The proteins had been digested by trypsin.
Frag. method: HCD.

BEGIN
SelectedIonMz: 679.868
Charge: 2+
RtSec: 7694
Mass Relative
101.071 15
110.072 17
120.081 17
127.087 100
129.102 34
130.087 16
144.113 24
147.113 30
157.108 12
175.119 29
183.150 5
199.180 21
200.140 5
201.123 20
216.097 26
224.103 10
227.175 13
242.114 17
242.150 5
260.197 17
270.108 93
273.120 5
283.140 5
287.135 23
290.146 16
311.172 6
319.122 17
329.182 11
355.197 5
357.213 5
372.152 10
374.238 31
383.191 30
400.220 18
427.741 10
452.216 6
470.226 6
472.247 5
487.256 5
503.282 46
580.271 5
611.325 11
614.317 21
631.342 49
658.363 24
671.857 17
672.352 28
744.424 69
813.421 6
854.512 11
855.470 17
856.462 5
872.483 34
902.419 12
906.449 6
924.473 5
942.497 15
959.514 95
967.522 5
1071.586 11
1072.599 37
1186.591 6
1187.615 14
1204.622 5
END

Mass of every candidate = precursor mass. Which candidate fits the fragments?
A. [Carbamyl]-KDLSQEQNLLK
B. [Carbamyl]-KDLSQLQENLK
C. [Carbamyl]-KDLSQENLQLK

The answer is [Carbamyl]-KDLSQLQENLK, option B. Matched b and y ions by option: 10 for A, 14 for B and 10 for C.

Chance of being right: 99%
Fragment ions: 101.071 Imm-Q, 129.102 y1-18, 130.087 y1-17, 144.113 a1, 147.113 y1, 201.123 internal-LS, 216.097 internal-SQ, 242.150 internal-QL, 260.197 y2, 270.108 b2-17, 287.135 b2, 311.172 internal-LSQ-18, 329.182 internal-LSQ, 357.213 y3-17, 372.152 internal-QEN, 374.238 y3, 383.191 b3-17, 400.220 b3, 427.741 y7-18^2, 470.226 b4-17, 487.256 b4, 503.282 y4, 614.317 y5-17, 631.342 y5, 744.424 y6, 856.462 b7, 872.483 y7, 942.497 y8-17, 959.514 y8, 1072.599 y9, 1187.615 y10